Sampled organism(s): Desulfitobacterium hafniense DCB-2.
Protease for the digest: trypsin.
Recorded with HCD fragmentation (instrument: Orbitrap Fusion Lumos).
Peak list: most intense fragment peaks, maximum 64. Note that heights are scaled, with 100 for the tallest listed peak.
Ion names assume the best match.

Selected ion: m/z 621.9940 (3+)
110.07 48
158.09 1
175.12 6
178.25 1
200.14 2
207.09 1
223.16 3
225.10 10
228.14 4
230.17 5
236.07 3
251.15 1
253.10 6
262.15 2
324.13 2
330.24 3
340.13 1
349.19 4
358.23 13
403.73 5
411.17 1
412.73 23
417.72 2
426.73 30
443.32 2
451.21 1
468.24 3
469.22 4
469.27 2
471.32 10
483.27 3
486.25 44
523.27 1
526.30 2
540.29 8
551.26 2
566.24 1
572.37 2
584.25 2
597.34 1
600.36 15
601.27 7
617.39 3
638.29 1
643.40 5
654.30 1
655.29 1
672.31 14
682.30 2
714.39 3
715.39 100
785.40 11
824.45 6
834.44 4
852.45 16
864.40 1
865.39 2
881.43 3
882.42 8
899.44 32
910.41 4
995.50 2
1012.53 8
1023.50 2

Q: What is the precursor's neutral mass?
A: 1862.960 Da, which is the difference m/z − 1.00728 multiplied by 3.

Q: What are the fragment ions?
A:
* 110.07 = H immonium
* 158.09 = y_1-NH3
* 175.12 = y_1
* 200.14 = internal IN-CO
* 207.09 = internal HS-H2O
* 223.16 = internal HI-CO
* 225.10 = internal HS
* 228.14 = internal IN
* 230.17 = whole tag
* 251.15 = internal HI
* 253.10 = internal DH
* 262.15 = y_2
* 324.13 = internal ADH
* 330.24 = a_1
* 340.13 = internal DHS
* 349.19 = y_3
* 358.23 = b_1
* 411.17 = internal ADHS
* 417.72 = b_5-H2O^2
* 426.73 = b_5^2
* 443.32 = a_2
* 468.24 = y_4-H2O
* 469.22 = y_4-NH3
* 471.32 = b_2
* 483.27 = b_6^2
* 486.25 = y_4
* 540.29 = b_7^2
* 572.37 = a_3
* 584.25 = y_5-NH3
* 600.36 = b_3
* 601.27 = y_5
* 654.30 = y_6-H2O
* 655.29 = y_6-NH3
* 672.31 = y_6
* 715.39 = b_4
* 785.40 = y_7
* 824.45 = a_5
* 834.44 = b_5-H2O
* 852.45 = b_5
* 881.43 = y_8-H2O
* 882.42 = y_8-NH3
* 899.44 = y_8
* 995.50 = y_9-NH3
* 1012.53 = y_9

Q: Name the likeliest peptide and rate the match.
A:
* [TMT6plex]-QIEDHINLADHSSR (0.99)

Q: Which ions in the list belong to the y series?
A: y1, y2, y3, y4, y5, y6, y7, y8 and y9.

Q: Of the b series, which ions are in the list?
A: b1, b2, b3, b4, b5, b6 and b7.

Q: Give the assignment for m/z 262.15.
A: The identity of the m/z 262.15 peak is y_2: the last 2 residues (SR), charge 1+.

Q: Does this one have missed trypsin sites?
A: There are none.